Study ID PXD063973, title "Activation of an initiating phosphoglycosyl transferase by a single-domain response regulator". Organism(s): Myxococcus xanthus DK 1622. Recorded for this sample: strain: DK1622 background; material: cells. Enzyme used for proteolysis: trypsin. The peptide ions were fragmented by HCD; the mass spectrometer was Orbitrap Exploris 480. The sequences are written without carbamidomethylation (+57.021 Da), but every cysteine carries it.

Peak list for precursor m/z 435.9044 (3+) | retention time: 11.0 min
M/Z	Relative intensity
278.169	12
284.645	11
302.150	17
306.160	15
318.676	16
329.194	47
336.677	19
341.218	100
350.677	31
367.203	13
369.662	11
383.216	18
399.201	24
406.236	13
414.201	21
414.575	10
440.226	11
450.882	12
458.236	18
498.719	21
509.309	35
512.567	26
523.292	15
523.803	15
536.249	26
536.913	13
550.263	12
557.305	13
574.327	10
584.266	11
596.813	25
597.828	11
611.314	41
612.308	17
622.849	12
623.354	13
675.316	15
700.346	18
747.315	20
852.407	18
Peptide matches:
- LM(+15.99)GREPPPAPPK (99%)
PTMs: oxidation on M2; Precursor mass error: +0.2 ppm; Share of listed intensity explained: 37%; Bond coverage: 6 of 11; Residues whose order the peaks leave open: G3-E5, P8-A9, P10-K12
Ion assignments: 302.150 is b5^2+; 341.218 is y3; 350.677 is b6^2+; 399.201 is b7^2+; 414.575 is precursor-CH4SO^3+; 440.226 is internal GREP; 509.309 is y5; 523.292 is y10^2+; 557.305 is internal PPPAPP; 596.813 is y11^2+; 700.346 is b6